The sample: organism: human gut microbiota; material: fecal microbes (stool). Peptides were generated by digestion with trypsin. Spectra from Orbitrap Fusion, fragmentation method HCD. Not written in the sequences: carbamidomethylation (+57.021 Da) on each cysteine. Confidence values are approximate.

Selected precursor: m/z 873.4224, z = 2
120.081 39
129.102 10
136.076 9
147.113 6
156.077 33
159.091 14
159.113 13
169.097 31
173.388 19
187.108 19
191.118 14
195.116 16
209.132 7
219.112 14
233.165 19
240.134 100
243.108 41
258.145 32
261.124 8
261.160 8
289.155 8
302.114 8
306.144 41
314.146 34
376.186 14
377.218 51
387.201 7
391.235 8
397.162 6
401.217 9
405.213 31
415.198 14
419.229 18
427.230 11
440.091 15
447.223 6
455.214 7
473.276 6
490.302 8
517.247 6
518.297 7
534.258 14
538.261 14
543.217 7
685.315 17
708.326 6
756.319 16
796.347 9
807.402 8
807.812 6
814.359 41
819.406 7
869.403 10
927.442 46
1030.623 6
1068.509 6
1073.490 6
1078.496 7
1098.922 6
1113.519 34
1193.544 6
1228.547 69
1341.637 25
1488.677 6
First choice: VSAFIDWIEET(fo)IASH
Estimated confidence: high, 90%
Formula: C80H116N18O26; Share of listed intensity explained: 79%; Cleavages seen: 12 of 14; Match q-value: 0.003; Observed mass: 1744.830 Da; Residues the ladder does not order: V1-S2, E10-T11
Explained peaks: 156.077 y1, 243.108 y2, 314.146 y3, 427.230 y4, 685.315 y6, 814.359 y7, 927.442 y8, 1113.519 y9, 1228.547 y10, 1341.637 y11, 187.108 b2, 258.145 b3, 405.213 b4, 518.297 b5, 819.406 b7, 538.261 y5-H2O, 796.347 y7-H2O, 455.214 y8-H2O++, 169.097 b2-H2O, 240.134 b3-H2O, 387.201 b4-H2O, 159.113 a2, 377.218 a4, 490.302 a5, 191.118 internal-AF-CO, 219.112 internal-AF, 233.165 internal-FI-CO, 261.160 internal-FI, 302.114 internal-DW, 306.144 internal-SAF, 376.186 internal-FID, 415.198 internal-IDW, 419.229 internal-SAFI, 447.223 internal-AFID, 120.081 immonium F, 159.091 immonium W